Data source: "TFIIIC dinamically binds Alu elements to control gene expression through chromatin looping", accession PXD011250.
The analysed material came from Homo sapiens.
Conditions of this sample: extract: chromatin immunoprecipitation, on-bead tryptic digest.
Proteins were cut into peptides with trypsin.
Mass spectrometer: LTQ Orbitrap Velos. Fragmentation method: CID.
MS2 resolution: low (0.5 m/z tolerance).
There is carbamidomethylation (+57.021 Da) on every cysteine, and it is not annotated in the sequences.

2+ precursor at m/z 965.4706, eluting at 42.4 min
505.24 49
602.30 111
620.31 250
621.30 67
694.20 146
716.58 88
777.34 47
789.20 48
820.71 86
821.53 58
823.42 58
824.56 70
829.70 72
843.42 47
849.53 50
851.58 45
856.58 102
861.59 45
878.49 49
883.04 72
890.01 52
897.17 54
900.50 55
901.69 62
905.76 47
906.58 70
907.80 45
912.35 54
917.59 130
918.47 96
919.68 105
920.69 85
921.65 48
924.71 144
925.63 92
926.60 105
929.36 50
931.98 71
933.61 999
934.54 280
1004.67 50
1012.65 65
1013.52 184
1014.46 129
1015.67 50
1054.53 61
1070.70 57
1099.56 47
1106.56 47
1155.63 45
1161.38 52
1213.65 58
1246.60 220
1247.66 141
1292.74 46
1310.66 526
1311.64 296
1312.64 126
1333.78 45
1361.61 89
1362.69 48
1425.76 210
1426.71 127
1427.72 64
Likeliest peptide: FAASKDPTVSQTFM(ox)LDR
Certainty: 99%
PTMs: oxidation on M14
Chemical formula: C84H132N22O28S
Precursor mass error: -1.8 ppm
Bonds covered: 6 of 16
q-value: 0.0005
Protein match: General transcription factor 3C polypeptide 4 (GTF3C4, Q9UKN8)
Species: Homo sapiens
Measured neutral mass: 1928.927 Da
Fragment annotation: b(5) (505.24), b(6)-H2O (602.30), b(6) (620.31), b(6) 13C (621.30), y(15)^2 (856.58), b(9)-NH3 (900.50), b(9) (917.59), b(9) 13C (918.47), y(7) (926.60), b(10) (1004.67), y(8) (1013.52), y(8) 13C (1014.46), y(10) (1213.65), y(11)-H2O (1292.74), y(11) (1310.66), y(11) 13C (1311.64), y(12) (1425.76), y(12) 13C (1426.71)